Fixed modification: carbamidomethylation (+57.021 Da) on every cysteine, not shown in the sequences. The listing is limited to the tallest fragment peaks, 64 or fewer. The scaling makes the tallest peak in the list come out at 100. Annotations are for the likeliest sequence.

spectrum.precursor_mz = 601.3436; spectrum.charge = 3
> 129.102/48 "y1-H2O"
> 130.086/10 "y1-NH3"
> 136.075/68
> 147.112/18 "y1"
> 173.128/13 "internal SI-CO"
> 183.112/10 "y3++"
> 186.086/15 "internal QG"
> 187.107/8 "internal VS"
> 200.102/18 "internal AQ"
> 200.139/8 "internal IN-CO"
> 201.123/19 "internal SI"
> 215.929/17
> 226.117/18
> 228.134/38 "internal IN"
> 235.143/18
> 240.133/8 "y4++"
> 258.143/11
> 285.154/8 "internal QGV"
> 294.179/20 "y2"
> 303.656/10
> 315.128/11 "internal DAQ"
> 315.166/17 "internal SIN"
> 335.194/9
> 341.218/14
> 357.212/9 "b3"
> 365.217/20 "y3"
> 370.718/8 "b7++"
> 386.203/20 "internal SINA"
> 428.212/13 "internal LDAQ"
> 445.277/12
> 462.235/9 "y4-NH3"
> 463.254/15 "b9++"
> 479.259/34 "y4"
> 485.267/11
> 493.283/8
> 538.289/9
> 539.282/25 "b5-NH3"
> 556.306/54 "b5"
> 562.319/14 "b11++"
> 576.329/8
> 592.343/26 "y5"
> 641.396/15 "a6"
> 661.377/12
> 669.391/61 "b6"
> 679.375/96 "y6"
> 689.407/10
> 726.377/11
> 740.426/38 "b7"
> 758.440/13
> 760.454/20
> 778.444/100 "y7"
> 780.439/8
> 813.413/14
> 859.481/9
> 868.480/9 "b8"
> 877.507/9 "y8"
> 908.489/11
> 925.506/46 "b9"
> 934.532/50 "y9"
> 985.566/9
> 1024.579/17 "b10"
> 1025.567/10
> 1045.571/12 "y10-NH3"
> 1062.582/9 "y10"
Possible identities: {"KLDAQIAQGVVSINAFK": 0.99}
Modified residues: none
Bond coverage: 13 of 16
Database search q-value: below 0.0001
Source protein: Chorismate synthase (aroC, Q8DUW1)
Position in protein: 238-254
Taxon: Streptococcus mutans
Residues whose order the peaks leave open: K1-D3, A4-Q5

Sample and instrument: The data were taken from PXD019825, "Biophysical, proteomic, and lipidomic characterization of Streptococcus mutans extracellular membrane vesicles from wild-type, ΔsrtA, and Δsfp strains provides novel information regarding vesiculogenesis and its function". The sample derives from Streptococcus mutans serotype C. Recorded for this sample: material: cytoplasmic membrane; medium: Terleckyj defined medium; genotype: wild type. Enzymatic digestion was performed using trypsin. Measurements were performed with Q Exactive HF as the instrument.